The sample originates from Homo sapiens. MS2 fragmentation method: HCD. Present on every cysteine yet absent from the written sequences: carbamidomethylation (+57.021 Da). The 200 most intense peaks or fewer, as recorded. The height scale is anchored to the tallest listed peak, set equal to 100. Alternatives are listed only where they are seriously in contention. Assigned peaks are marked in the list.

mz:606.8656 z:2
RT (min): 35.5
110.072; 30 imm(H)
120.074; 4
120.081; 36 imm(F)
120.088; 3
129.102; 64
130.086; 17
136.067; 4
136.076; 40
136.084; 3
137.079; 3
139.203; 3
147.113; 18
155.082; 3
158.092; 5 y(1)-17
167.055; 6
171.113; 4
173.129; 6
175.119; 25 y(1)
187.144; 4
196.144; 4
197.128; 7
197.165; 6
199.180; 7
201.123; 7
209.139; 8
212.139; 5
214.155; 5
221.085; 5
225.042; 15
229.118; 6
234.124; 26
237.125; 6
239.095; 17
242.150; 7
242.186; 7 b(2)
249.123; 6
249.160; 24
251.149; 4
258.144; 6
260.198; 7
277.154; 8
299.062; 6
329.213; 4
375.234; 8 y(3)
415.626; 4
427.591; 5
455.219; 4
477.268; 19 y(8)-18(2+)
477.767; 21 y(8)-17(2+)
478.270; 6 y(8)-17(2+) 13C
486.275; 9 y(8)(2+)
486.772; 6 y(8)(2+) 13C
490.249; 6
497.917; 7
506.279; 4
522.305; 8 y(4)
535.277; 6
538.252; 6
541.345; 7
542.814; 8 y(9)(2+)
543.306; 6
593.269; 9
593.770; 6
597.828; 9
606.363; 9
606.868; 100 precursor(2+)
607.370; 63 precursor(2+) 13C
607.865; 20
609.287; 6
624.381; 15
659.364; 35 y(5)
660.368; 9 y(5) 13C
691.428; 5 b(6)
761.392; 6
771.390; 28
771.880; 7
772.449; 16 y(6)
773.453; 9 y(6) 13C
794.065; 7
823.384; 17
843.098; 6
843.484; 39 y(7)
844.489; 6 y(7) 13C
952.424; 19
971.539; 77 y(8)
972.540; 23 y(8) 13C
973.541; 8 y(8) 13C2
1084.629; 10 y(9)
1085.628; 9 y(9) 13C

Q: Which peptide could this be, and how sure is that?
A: KIQALHFSLR
Chance of being right: 0.99

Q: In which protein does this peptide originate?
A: Ankyrin repeat and SOCS box protein 6 (ASB6, Q9NWX5), residues 357 to 366.

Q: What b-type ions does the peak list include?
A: b2 and b6.